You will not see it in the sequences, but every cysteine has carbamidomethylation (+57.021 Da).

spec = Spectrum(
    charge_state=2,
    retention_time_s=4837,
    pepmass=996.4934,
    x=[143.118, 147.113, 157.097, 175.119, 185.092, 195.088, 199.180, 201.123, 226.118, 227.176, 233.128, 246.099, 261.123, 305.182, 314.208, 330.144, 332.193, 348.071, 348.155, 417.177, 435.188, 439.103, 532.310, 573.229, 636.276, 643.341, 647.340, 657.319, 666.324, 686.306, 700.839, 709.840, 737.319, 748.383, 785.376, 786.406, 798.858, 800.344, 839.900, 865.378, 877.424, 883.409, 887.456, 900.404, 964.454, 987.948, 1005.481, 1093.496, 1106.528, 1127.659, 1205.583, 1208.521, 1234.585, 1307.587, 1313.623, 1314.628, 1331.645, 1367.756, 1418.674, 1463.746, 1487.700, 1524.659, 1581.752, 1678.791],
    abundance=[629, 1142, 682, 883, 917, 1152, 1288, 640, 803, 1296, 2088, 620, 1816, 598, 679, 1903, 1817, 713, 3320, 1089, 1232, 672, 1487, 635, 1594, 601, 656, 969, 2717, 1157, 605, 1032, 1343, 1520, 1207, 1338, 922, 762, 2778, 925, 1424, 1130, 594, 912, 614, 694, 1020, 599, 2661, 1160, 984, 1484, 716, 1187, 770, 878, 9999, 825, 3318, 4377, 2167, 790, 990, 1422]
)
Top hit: LLSPYSPQTQETDSIGQK
Estimated probability: 90%
Calculated monoisotopic mass: 1990.9848 Da; Bonds covered: 14 of 17; Precursor neutral mass: 1990.972 Da
Matched peaks: 1331.645 = y12 | 348.155 = int(SPY) | 1418.674 = y13 | 839.900 = y15++ | 666.324 = y12++ | 1106.528 = y10 | 233.128 = int(PY-CO) | 330.144 = int(SPY-H2O) | 332.193 = y3 | 261.123 = int(PY) | 748.383 = y7 | 532.310 = y5 | 877.424 = y8 | 1678.791 = y15 | 227.176 = b2 | 199.180 = a2 | 435.188 = int(SPYS) | 147.113 = y1 | 883.409 = y16++ | 709.840 = y13++ | 1005.481 = y9 | 1581.752 = y14 | 657.319 = y12-H2O++ | 185.092 = int(SP) | 1314.628 = y12-NH3 | 226.118 = int(PQ) | 1313.623 = y12-H2O | 1234.585 = y11 | 157.097 = int(SP-CO) | 314.208 = b3 | 647.340 = y6 | 201.123 = int(LS) | 700.839 = y13-H2O++ | 643.341 = b6-H2O
Another precursor seems to contribute: HGCAFLVDEVQTGGGCTGK, charge 2, m/z 996.95; its peaks: 195.088 = b2 | 305.182 = y3 | 636.276 = y7 | 686.306 = b6 | 737.319 = y8 | 785.376 = b7 | 865.378 = y9 | 900.404 = b8 | 964.454 = y10 | 1093.496 = y11 | 1208.521 = y12 | 1307.587 = y13

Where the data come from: Source organism: Mus musculus. Experimental condition: genotype: wild type. Cleaved with trypsin. The instrument in this experiment was Q Exactive Plus; ions were fragmented by HCD.